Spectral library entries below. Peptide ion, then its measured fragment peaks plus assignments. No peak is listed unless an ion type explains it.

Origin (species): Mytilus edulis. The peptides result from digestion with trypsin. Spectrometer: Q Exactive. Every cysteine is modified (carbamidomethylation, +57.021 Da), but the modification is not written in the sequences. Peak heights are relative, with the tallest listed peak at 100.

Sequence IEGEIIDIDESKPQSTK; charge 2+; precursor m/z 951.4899
147.111 4 y1
215.138 21 a2
243.133 32 b2
298.102 6 internal EGE-H2O
300.154 36 b3
316.112 11 internal EGE
335.191 8 y3
401.201 10 a4
411.184 9 b4-H2O
414.195 6 internal PQST
429.195 54 b4
514.283 25 a5
524.270 6 b5-H2O
542.282 19 b5
560.302 100 y5
688.393 9 y6
775.427 18 y7
904.470 24 y8
1019.498 42 y9
1132.582 27 y10
1247.602 65 y11
1360.698 52 y12
1473.768 19 y13
Certainty: 99%

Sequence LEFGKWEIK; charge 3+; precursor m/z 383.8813
84.045 6 E-H2O immonium
84.081 38 K-NH3 immonium
86.096 100 L/I immonium
102.055 11 E immonium
120.080 50 F immonium
129.102 50 y1-H2O
130.086 20 y1-NH3
147.112 28 y1
159.091 5 W immonium
186.123 16 internal GK
215.138 24 a2
242.185 1 y2-H2O
243.133 6 b2
260.196 20 y2
288.132 1 internal WE-CO
316.129 11 internal WE
333.190 1 internal FGK
343.694 1 y5-NH3²⁺
371.226 6 y3-H2O
372.202 3 internal GKW
380.719 5 y6²⁺
389.237 4 y3
429.211 3 b4-H2O
444.219 4 internal KWE
454.253 7 y7²⁺
501.245 7 internal GKWE
509.765 6 y8-H2O²⁺
519.267 5 internal FGKW
557.303 2 b5-H2O
575.317 15 b5
703.411 2 y5
760.434 17 y6
890.434 1 b7
Certainty: 99%

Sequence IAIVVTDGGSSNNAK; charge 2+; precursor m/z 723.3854
129.101 80 y1-H2O
130.085 12 y1-NH3
147.113 24 y1
157.132 30 a2
185.128 100 b2
185.164 13 internal IV-CO
201.122 14 y2-NH3
213.159 16 internal IV
284.195 33 internal AIV
298.211 63 b3
383.260 10 internal AIVV
397.279 14 b4
533.266 8 y5
620.296 9 y6
734.337 60 y8
849.362 41 y9
932.407 8 y10-H2O
950.411 83 y10
1049.477 62 y11
1148.546 35 y12
Certainty: 99%